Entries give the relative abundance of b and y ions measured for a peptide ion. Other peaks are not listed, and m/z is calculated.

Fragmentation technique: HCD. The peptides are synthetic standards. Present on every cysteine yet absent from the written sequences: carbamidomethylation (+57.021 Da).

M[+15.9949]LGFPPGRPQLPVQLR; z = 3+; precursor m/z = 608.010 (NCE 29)
175.119 12 y1
261.127 182 b2
318.148 103 b3
436.726 3 b8^2
465.217 42 b4
485.252 7 b9^2
582.354 7 y10^2
612.383 8 y5
630.880 92 y11^2
679.407 999 y12^2
752.941 124 y13^2
781.452 471 y14^2
837.994 38 y15^2
950.578 19 y8

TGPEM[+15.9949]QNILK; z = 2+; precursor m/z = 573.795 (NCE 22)
147.113 161 y1
159.076 35 b2
256.129 14 b3
260.197 119 y2
373.281 25 y3
385.172 43 b4
487.324 28 y4
494.760 999 y8^2
523.271 244 y9^2
615.382 30 y5
660.266 14 b6
762.418 73 y6
774.309 15 b7
891.460 29 y7
988.513 44 y8
1000.477 75 b9

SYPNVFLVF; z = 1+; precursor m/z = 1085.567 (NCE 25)
251.103 68 b2
265.155 198 y2
348.155 54 b3
378.239 35 y3
462.198 239 b4
525.307 86 y4
561.267 999 b5
708.335 473 b6
738.419 95 y6
821.419 448 b7
835.471 471 y7
920.488 299 b8

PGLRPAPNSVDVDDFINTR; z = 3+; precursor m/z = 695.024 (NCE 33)
155.081 37 b2
175.119 142 y1
261.163 30 b5^2
268.166 286 b3
276.167 24 y2
296.682 64 b6^2
345.208 112 b7^2
390.210 186 y3
402.230 304 b8^2
424.267 180 b4
445.746 538 b9^2
495.280 64 b10^2
503.294 246 y4
552.793 584 b11^2
592.357 394 b6
602.328 79 b12^2
650.362 494 y5
659.841 19 b13^2
717.355 85 b14^2
746.357 26 y13^2
765.389 403 y6
803.452 230 b8
880.416 881 y7
890.484 370 b9
979.484 444 y8
993.506 112 y18^2
1094.511 999 y9
1104.580 279 b11
1193.580 87 y10

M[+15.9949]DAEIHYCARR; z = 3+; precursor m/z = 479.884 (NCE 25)
175.119 54 y1
201.632 3 y3^2
263.070 205 b2
281.648 9 y4^2
334.107 97 b3
357.150 4 b6^2
363.179 124 y5^2
402.257 6 y3
431.709 333 y6^2
438.681 3 b7^2
463.149 46 b4
488.251 464 y7^2
552.772 654 y8^2
562.288 15 y4
576.233 8 b5
588.291 999 y9^2
632.266 20 b10^2
645.804 696 y10^2
713.292 12 b6
725.351 11 y5

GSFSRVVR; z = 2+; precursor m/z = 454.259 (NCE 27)
145.061 144 b2
175.119 999 y1
274.187 85 y2
292.129 35 b3
308.698 52 y5^2
317.669 17 b6^2
373.256 169 y3
379.161 24 b4
382.232 62 y6^2
535.262 130 b5
634.331 154 b6
733.399 791 b7
763.457 22 y6

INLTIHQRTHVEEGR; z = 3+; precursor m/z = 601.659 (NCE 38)
175.119 483 y1
181.095 142 y3^2
228.134 857 b2
232.140 628 y2
361.183 317 y3
490.226 351 y4
556.284 270 y9^2
589.294 179 y5
624.813 847 y10^2
681.355 532 y11^2
726.353 194 y6
731.879 999 y12^2
788.421 580 y13^2
827.401 247 y7
845.443 899 y14^2

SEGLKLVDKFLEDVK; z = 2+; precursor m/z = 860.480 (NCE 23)
147.113 206 y1
217.082 105 b2
246.181 796 y2
274.103 117 b3
361.208 222 y3
387.187 166 b4
515.282 114 b5
628.366 219 b6
667.390 211 y11^2
680.380 118 b12^2
727.435 268 b7
737.893 624 b13^2
750.403 153 y6
752.443 862 y13^2
787.427 999 b14^2
842.462 868 b8
878.498 616 y7
970.557 158 b9
993.525 283 y8
1092.594 376 y9
1205.678 375 y10
1230.709 136 b11
1474.779 384 b13

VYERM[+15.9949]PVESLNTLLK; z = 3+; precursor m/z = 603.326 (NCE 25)
147.113 92 y1
187.144 7 y3^2
260.197 55 y2
263.139 233 b2
348.163 181 b5^2
373.281 19 y3
392.182 15 b3
394.747 16 y7^2
396.689 166 b6^2
446.223 215 b7^2
474.329 32 y4
510.745 114 b8^2
548.283 43 b4
554.261 41 b9^2
557.329 71 y10^2
588.372 175 y5
610.803 8 b10^2
667.824 8 b11^2
695.318 249 b5
701.456 90 y6
708.898 124 y12^2
718.348 20 b12^2
773.419 947 y13^2
774.890 11 b13^2
788.488 393 y7
792.371 45 b6
854.951 615 y14^2
891.439 81 b7
917.530 999 y8
1016.599 35 y9
1020.482 36 b8
1107.514 24 b9
1113.651 26 y10

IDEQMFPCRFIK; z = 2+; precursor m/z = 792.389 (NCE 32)
147.113 133 y1
229.118 169 b2
260.197 38 y2
358.161 117 b3
407.265 31 y3
410.729 20 y6^2
484.263 26 y7^2
486.219 161 b4
549.783 9 y8^2
563.366 50 y4
589.260 65 b9^2
613.812 80 y9^2
617.260 99 b5
678.334 207 y10^2
723.397 64 y5
735.847 135 y11^2
764.328 42 b6
820.450 999 y6
967.518 530 y7
1098.559 320 y8
1177.513 35 b9
1226.617 81 y9
1324.581 92 b10
1355.660 40 y10
1437.665 46 b11
1470.687 38 y11

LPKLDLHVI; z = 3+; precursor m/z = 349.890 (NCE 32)
132.102 173 y1
231.170 529 y2
368.229 999 y3
419.263 251 y7^2
467.790 342 y8^2
481.313 238 y4
567.350 178 b5
596.340 219 y5
709.424 696 y6
837.519 621 y7

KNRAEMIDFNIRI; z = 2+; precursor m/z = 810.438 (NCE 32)
288.203 112 y2
399.246 244 b3
401.287 126 y3
422.229 70 b7^2
479.742 228 b8^2
553.277 101 b9^2
599.326 200 b5
610.298 134 b10^2
662.398 999 y5
689.369 107 y11^2
744.891 168 b12^2
746.390 116 y12^2
777.425 227 y6

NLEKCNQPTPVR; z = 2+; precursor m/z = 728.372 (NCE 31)
175.119 224 y1
228.134 561 b2
274.187 11 y2
357.177 329 b3
371.240 355 y3
472.288 71 y4
485.272 32 b4
550.287 433 y9^2
569.341 858 y5
614.809 371 y10^2
645.302 100 b5
671.351 167 y11^2
697.399 201 y6
759.345 55 b6
811.442 400 y7
887.404 102 b7
971.473 999 y8
984.457 13 b8
1085.504 45 b9
1099.568 522 y9
1228.610 421 y10
1281.626 25 b11
1341.694 9 y11